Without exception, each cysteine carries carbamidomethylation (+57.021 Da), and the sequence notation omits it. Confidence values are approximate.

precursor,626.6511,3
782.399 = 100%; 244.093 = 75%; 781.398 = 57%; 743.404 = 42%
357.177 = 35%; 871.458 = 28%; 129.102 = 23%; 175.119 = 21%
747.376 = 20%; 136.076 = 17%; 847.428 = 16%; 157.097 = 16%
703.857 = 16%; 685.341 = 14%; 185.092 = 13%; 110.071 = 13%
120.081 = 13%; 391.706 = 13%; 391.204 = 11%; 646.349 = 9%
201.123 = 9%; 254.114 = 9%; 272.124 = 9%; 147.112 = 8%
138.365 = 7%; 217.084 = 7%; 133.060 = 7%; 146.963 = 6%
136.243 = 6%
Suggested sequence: SPSLSPVDSHGAPPSSSLR, 0.90
Modified residues: none; Calculated monoisotopic mass: 1876.9279 Da; Error: +1.9 ppm; Matched intensity: 34%; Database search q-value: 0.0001; Protein: Uncharacterized protein (TGME49_209500, S8GKG9); Protein positions: 86-104; Stretches of unproven order: S1-P2, P6-H10, G11-A12, P14-L18
Fragment ions: 175.119: y1, 646.349: y6, 743.404: y7, 871.458: y9, 703.857: y14^2+, 747.376: y15^2+, 847.428: y17^2+, 185.092: b2, 272.124: b3, 254.114: b3-H2O, 157.097: a2, 110.071: imm H

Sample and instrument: The sample was prepared from Toxoplasma gondii ME49. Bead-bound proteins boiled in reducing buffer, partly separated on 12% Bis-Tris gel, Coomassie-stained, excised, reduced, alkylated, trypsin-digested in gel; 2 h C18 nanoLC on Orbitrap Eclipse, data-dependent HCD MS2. enzyme=trypsin. MS used: Orbitrap Eclipse.